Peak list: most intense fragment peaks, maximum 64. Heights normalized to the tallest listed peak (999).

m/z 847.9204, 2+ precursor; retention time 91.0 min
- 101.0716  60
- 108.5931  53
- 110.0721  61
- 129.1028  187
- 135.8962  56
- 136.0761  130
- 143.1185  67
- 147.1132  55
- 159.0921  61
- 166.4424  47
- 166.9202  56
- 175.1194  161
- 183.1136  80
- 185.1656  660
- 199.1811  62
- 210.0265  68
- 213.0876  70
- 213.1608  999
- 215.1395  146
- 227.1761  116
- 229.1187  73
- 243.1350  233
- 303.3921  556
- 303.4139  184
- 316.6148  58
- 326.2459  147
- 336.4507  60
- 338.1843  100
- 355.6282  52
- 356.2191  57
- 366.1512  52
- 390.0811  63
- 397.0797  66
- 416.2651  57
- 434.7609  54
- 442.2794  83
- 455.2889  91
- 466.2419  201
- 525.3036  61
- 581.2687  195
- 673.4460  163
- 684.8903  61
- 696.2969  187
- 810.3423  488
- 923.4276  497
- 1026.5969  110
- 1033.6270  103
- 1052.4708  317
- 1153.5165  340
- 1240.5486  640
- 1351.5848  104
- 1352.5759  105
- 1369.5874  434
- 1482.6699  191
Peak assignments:
175.1194  y1 +R
338.1843  y2 +Y
466.2419  y3 +Q
581.2687  y4 +D
696.2969  y5 +D
810.3423  y6 +N
923.4276  y7 +L
1052.4708  y8 +E
1153.5165  y9 +T
1240.5486  y10 +S
1369.5874  y11 +E
1482.6699  y12 +I
213.1608  b2 +VL
326.2459  b3 +I
455.2889  b4 +E
1351.5848  y11-H2O
1352.5759  y11-NH3
185.1656  a2
199.1811  internal-LI-CO
215.1395  internal-IE-CO
227.1761  internal-LI
243.1350  internal-IE
356.2191  internal-LIE
101.0716  immonium Q
136.0761  immonium Y
Proposed sequence: VLIESTELNDDQYR
P(correct): 99%
Alternative assignments: none in contention
PTMs: none; Monoisotopic mass: 1693.8159 Da; Precursor mass error: +6.1 ppm; Source protein: Isoform 11c of Myosin heavy chain, muscle (Mhc, P05661-11); Species: Drosophila melanogaster; Observed mass: 1693.826 Da

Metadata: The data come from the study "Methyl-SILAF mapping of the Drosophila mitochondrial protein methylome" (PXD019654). The sample was taken from Drosophila melanogaster. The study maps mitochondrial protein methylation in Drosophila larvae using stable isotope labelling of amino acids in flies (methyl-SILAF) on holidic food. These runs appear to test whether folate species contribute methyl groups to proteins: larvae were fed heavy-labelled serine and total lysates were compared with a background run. Digestion enzyme: trypsin. Fragmentation mode: HCD.